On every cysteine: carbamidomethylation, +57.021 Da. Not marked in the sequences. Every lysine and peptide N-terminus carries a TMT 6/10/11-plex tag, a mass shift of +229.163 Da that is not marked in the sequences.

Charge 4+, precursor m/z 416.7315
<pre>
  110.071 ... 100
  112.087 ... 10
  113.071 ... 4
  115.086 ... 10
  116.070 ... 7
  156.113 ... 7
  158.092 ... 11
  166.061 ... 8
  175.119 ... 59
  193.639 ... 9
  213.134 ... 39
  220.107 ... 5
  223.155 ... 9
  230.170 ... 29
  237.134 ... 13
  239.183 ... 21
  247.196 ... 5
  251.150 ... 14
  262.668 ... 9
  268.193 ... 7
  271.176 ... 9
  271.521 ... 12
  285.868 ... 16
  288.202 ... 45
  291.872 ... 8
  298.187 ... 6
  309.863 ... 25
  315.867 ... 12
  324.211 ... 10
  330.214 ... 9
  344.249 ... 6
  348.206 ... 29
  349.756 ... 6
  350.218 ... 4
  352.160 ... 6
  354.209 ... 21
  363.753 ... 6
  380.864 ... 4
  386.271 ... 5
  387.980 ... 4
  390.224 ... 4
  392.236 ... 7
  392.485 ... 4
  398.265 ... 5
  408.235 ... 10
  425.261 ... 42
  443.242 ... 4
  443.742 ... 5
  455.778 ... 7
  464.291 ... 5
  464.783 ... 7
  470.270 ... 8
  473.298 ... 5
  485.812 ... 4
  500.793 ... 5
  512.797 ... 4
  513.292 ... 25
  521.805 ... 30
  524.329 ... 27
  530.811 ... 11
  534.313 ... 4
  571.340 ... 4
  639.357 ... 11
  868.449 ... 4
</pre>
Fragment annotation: y1 (175.119) | y2 (288.202) | y3 (425.261) | y3^2+ (213.134) | y4 (524.329) | y4^2+ (262.668) | y5 (639.357) | b1 (386.271) | b1^2+ (193.639) | b5^3+ (380.864) | y1-NH3 (158.092) | y2-NH3 (271.176) | y3-NH3 (408.235) | b2-NH3^2+ (363.753) | b4-H3PO4^2+ (464.291) | b5-H3PO4^2+ (521.805) | b6-H3PO4^2+ (571.340) | p-H3PO4^4+ (392.236) | internal-HL-CO (223.155) | internal-VH (237.134) | internal-HL (251.150) | internal-VHL (350.218) | internal-DVH (352.160) | imm H (110.071) | imm R-NH3 (112.087) | tag ion (230.170) | p-H3PO4^4+ isotope (392.485)
Possible peptides:
* RKS(ph)DDVHLR: 99%
Mods: phosphorylation on S3 | Molecular formula: C62[13C]8H121N20[15N]2O22P | From protein: Lysine-specific demethylase 2B (KDM2B, Q8NHM5) | Organism: Homo sapiens | Residues the ladder does not order: K2-D4

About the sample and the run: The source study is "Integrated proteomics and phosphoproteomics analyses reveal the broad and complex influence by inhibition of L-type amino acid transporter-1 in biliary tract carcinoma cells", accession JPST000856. The sample material stems from Homo sapiens. Experimental condition: strain: KKU-213; material: biliary tract cancer cells; extract: IMAC phosphopeptide enrichment. Protein digestion was performed with trypsin. Instrument | Q Exactive.